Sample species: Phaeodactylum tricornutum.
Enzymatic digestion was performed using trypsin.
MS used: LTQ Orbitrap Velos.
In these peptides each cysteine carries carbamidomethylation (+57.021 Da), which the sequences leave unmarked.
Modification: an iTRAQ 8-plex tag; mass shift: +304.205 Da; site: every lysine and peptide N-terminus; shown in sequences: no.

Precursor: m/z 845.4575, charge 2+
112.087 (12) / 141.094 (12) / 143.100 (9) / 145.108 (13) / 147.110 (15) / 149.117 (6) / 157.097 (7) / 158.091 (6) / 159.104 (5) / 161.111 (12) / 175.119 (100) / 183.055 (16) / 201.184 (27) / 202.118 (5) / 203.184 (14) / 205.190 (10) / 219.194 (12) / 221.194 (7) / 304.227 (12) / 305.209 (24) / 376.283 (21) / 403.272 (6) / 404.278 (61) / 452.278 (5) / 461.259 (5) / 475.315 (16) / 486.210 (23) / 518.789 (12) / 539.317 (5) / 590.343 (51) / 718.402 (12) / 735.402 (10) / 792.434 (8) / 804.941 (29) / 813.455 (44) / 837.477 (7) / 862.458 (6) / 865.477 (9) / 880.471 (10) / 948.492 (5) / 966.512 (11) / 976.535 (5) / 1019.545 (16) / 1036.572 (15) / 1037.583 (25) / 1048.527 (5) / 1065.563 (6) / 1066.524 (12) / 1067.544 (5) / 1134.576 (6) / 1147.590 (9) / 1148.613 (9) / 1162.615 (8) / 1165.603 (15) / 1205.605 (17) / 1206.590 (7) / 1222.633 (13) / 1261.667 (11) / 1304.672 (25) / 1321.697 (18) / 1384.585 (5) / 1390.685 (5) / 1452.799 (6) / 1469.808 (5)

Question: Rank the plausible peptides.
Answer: VADQFTVM[Oxidation]FRR
Posterior probability: 0.99

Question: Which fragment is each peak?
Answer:
175.119 → y1
404.278 → b1
590.343 → b3
813.455 → precursor-CH4SO++
305.209 → intact tag
376.283 → a1
475.315 → b2
1036.572 → y8-CH4SO
1222.633 → y10-CH4SO
112.087 → immonium R-NH3
718.402 → b4
966.512 → b6
865.477 → b5
837.477 → a5
158.091 → y1-NH3
461.259 → y3-NH3
948.492 → b6-H2O

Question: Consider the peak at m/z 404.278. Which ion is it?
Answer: The signal at m/z 404.278 is annotated b1: the first residue (V), charge 1+.

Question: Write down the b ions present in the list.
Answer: b1, b2, b3, b4, b5 and b6.

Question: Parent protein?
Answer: Tubulin beta chain (PTTT1_LOCUS7008, A0A8J9X3H8), residues 359 to 369; the same sequence is also encoded elsewhere (other genes: 1).

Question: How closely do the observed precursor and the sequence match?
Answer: The calculated m/z comes out at 845.4560, for an error of +1.7 ppm.